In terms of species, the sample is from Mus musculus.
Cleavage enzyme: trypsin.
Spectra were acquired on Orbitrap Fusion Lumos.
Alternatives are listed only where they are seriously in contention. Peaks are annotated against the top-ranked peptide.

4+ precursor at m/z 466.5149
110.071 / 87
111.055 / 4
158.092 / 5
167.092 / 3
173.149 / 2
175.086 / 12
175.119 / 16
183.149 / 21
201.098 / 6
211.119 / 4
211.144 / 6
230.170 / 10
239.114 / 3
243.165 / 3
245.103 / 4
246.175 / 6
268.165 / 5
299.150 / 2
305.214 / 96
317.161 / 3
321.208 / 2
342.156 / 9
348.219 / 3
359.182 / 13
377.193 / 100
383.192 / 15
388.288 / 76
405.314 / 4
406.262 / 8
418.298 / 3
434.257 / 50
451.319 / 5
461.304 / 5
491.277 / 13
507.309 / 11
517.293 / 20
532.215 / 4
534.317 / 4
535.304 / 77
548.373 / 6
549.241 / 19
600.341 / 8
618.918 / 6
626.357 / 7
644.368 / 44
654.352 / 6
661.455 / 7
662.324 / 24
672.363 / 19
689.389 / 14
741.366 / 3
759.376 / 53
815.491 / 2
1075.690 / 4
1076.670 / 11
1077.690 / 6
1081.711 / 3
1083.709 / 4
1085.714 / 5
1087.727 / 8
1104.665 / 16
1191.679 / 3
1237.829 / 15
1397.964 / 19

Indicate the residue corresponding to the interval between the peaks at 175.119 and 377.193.
Subtraction gives 202.074, which matches the residue mass of tryptophan (W) with oxidation (202.074).

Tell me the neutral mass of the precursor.
It is 1862.030 Da, since (m/z − 1.00728) × 4 gives that value.

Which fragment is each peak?
110.071 Imm-H; 158.092 y1-NH3; 175.119 y1; 183.149 int(PL-CO); 211.119 int(TH-CO); 211.144 int(PL); 239.114 int(TH); 268.165 int(PLG); 305.214 cleaved tag; 359.182 y2-H2O; 377.193 y2; 383.192 int(PLGD); 406.262 a1; 434.257 b1; 507.309 a2; 517.293 b2-H2O; 532.215 y4-NH3; 535.304 b2; 549.241 y4; 644.368 a3; 654.352 b3-H2O; 662.324 y5; 672.363 b3; 741.366 y6-H2O; 759.376 y6; 1076.670 a4; 1104.665 b4; 1191.679 y7

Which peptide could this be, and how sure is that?
(+304.21)-ETHK(+304.21)PLGDW(+15.99)R
Conf.: 0.90

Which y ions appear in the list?
y1, y2, y4, y5, y6 and y7.

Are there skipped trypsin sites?
It has none.